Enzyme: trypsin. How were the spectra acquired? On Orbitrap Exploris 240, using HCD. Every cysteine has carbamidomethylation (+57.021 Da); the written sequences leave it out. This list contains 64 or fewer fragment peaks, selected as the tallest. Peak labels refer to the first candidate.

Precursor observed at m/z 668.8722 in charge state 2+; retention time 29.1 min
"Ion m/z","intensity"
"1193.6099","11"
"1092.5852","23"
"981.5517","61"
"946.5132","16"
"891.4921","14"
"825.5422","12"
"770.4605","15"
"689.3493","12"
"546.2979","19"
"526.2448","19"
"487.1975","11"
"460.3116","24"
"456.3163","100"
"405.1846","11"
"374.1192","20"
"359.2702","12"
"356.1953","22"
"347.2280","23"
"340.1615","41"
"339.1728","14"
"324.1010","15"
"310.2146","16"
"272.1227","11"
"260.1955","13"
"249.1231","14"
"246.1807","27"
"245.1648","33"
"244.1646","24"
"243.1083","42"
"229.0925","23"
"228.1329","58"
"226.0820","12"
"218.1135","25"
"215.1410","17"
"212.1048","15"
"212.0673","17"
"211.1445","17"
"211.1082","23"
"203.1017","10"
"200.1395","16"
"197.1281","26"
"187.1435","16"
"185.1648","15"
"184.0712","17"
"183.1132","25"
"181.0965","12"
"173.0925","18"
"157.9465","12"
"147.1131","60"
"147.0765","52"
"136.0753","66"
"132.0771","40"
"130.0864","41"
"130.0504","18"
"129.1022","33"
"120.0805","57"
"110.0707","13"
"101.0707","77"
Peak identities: 101.0707: imm. Q, 129.1022: y1-H2O, 130.0864: y1-NH3, 147.1131: y1, 200.1395: a2, 211.1082: b2-NH3, 228.1329: b2, 246.1807: y2, 310.2146: internal PLV, 339.1728: b3-NH3, 340.1615: internal NQP, 356.1953: b3, 359.2702: y3, 456.3163: y4, 526.2448: internal PNQW, 770.4605: y6, 981.5517: y8, 1092.5852: y9-NH3
Assignment: LNQPNQWPLVK
ID confidence: near certain
Alternatives: none found
Modified residues: none
Calculated monoisotopic mass: 1335.7299 Da
Precursor mass error: -0.1 ppm
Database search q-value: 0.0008
Specificity: one end was not made by the enzyme
Order not fixed by the main ion series: L1-N2, P4-N5, Q6-W7